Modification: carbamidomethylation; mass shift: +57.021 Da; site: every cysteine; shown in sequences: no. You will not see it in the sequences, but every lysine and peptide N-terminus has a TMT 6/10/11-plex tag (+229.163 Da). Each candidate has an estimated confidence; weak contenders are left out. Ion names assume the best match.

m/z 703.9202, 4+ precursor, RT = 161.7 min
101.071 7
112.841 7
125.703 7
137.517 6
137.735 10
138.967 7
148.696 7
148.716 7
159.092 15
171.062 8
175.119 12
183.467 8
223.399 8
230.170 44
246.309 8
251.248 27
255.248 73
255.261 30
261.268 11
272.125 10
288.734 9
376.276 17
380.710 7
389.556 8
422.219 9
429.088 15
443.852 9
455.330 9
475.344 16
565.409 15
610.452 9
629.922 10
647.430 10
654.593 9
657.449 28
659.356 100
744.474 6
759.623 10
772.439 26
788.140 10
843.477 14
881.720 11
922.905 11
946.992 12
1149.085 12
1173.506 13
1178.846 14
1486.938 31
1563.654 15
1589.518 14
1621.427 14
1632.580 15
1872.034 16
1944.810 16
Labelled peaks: y1 376.276, y4 657.449, y7++ 629.922, y9 1486.938, b5 659.356, b6 772.439, b7 843.477, int GVD 272.125, imm(Q) 101.071, tag ion 230.170
Likeliest peptide: ASGVDIAAGNQLVEMIKPLAK - highly likely, 90%
Modified residues: only the fixed ones | Molecular formula: C117[13C]12H221N28[15N]3O35S | Theoretical neutral mass: 2811.6501 Da | Mass error: +0.6 ppm | Intensity explained: 34% | Protein: Phosphoribosylglycinamide formyltransferase (A0A3Q2D3C4) | Location: 438-458 | Measured neutral mass: 2811.652 Da

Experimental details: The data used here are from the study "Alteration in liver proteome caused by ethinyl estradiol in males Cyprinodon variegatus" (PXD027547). Sampled organism(s): Cyprinodon variegatus. Recorded for this sample: run type: fraction series; material: liver; sex: male; TMT mix: 5 ethinyl estradiol 100 ng/L pools and 5 solvent control (DMSO) pools; time: 7 days exposure. Protease used: trypsin. Acquisition was done on LTQ Orbitrap Elite.